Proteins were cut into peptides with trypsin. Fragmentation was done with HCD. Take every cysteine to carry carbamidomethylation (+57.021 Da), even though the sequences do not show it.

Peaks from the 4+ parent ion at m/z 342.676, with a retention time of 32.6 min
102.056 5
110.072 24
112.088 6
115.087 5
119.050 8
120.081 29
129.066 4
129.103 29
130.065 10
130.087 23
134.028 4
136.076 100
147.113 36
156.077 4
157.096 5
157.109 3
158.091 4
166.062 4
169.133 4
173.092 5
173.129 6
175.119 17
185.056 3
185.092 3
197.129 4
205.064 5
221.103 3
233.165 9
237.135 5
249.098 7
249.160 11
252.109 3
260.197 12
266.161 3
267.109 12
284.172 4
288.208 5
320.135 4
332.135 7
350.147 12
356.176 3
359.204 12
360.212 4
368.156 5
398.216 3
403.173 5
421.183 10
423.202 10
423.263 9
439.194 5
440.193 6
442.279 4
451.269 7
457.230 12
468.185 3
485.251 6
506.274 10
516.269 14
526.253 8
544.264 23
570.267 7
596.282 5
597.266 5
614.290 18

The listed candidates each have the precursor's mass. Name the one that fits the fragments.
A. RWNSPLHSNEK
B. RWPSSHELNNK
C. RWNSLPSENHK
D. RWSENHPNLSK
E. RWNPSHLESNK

C - RWNSLPSENHK. Matched fragment ions of the b and y series: 4 for A, 1 for B, 7 for C, 1 for D and 2 for E.

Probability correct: 0.99
Fragment annotation: {"immonium E": 102.056, "immonium H": 110.072, "immonium R-NH3": 112.088, "y1-H2O": 129.103, "y1-NH3": 130.087, "y1": 147.113, "y2-H2O": 266.161, "y2": 284.172, "y6++": 356.176, "y3": 398.216, "b3": 457.230, "int. SENH": 468.185, "a4": 516.269, "b4-H2O": 526.253, "b4": 544.264, "y5-H2O": 596.282, "y5-NH3": 597.266, "y5": 614.290}